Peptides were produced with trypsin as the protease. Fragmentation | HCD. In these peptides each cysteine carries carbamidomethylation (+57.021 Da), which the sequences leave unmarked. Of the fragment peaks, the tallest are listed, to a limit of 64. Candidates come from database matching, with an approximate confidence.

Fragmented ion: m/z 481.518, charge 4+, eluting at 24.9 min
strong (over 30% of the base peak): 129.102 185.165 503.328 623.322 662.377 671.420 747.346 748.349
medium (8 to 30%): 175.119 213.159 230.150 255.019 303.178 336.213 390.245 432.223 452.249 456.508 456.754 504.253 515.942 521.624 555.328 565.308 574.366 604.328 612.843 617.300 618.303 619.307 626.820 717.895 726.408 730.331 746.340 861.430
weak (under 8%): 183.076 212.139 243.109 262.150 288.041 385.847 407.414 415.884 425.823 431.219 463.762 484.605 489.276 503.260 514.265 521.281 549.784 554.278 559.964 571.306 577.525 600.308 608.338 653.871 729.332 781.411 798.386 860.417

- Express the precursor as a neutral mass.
  1922.043 Da, from (m/z − 1.00728) × 4.

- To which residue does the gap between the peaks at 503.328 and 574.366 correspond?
  A residue mass of 71.037, that of alanine (A), matches the observed gap of 71.038.

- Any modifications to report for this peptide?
  The answer is no.

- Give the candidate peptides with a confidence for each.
  TKGGQQVDRGPQPALKSR [confident, 99%]

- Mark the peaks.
  175.119: y1
212.139: b2-H2O
230.150: b2
243.109: internal GGQ
262.150: y2
336.213: y6++
390.245: y3
484.605: y13+++
503.328: y4
514.265: b10++
554.278: b11-NH3++
555.328: y10++
565.308: y16+++
574.366: y5
600.308: b6
604.328: y11-NH3++
612.843: y11++
618.303: b12-NH3++
626.820: b12++
662.377: y12++
671.420: y6
717.895: y13-NH3++
726.408: y13++